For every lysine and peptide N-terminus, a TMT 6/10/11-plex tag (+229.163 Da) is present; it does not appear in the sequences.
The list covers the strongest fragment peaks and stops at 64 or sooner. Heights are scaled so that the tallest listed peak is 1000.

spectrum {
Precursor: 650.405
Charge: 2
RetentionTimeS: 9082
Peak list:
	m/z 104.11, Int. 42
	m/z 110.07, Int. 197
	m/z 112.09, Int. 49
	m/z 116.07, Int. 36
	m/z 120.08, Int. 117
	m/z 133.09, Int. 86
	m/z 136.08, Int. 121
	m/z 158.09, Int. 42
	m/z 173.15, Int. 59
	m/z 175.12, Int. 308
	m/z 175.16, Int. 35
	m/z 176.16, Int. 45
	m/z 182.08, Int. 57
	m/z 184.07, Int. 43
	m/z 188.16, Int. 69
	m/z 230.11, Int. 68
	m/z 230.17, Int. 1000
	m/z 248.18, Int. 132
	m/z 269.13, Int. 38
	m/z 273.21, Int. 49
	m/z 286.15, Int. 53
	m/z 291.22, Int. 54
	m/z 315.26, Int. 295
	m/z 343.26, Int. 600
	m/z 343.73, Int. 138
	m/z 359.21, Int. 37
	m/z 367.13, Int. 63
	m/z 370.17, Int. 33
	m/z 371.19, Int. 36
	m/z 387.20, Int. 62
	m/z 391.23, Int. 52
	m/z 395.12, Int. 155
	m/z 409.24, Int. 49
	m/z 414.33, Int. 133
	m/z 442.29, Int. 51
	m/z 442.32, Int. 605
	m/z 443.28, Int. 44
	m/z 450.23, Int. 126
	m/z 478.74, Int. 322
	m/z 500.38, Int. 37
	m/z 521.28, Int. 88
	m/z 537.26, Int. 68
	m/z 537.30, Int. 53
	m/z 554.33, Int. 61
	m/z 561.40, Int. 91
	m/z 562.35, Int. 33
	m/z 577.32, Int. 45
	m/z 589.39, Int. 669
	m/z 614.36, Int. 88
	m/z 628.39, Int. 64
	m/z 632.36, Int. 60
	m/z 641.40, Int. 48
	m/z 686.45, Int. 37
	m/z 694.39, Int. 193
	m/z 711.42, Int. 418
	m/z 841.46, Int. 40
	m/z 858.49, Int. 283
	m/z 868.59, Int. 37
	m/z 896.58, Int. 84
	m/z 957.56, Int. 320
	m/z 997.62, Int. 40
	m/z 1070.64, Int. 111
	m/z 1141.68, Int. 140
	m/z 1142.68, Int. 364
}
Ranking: {"LVFPPLTQR": "99%"}
Elemental formula: C59[13C]4H103N14[15N]O14 | Backbone bonds with an ion: 7 of 8 | Organism: Homo sapiens | Observed mass: 1298.795 Da | Termini: one end was not made by the enzyme | Order taken from the database: P5-L6
Identified fragments: intact tag at 230.17, b3 at 589.39, b2 at 442.32, b1 at 343.26, y6 at 711.42, y8 at 957.56, y1 at 175.12, a1 at 315.26, y7 at 858.49, y6-NH3 at 694.39, a2 at 414.33, F immonium at 120.08, a3 at 561.40, y5 at 614.36, b6 at 896.58, int. TQ at 230.11, y3-NH3 at 387.20, y2-NH3 at 286.15, int. PPLTQ at 537.30, int. PPLT at 409.24, R-NH3 immonium at 112.09, precursor-H2O^2 at 641.40, y1-NH3 at 158.09, y7-NH3 at 841.46, b7 at 997.62, b4 at 686.45, a6 at 868.59

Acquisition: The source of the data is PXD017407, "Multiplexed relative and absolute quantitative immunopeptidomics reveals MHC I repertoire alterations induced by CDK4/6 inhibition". Sample source (organism): Homo sapiens. Conditions of this sample: strain: SK-MEL-28; material: cultured cells; extract: MHC class I immunoprecipitated peptides. Proteins were cut into peptides with trypsin. Fragmentation was carried out by HCD, with Q Exactive HF as the instrument.